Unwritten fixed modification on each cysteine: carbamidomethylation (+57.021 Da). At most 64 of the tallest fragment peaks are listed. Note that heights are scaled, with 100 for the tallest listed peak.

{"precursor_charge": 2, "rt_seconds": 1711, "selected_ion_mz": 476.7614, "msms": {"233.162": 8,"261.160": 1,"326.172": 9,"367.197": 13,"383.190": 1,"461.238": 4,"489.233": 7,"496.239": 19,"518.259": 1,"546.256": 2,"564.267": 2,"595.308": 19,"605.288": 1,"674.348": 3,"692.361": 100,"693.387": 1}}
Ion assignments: 233.162 a2, 261.160 b2, 326.172 int(PVE), 367.197 y3, 489.233 int(PVEY), 496.239 y4, 546.256 int(PVEYG), 595.308 y5, 674.348 y6-H2O, 692.361 y6
Best candidate: FIPVEYGK (0.99)
Modified residues: none; Calculated monoisotopic mass: 951.5066 Da; Precursor mass error: +1.8 ppm; Matched intensity: 94%; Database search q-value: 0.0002; Source protein: TonB-dependent outer membrane receptor (CCNA_01034, A0A0H3C8G9); Precursor neutral mass: 951.508 Da

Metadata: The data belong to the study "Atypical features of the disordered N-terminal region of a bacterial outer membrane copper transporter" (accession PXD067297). This sample is of Caulobacter vibrioides NA1000 origin. The digestion used trypsin. The data come from timsTOF Pro.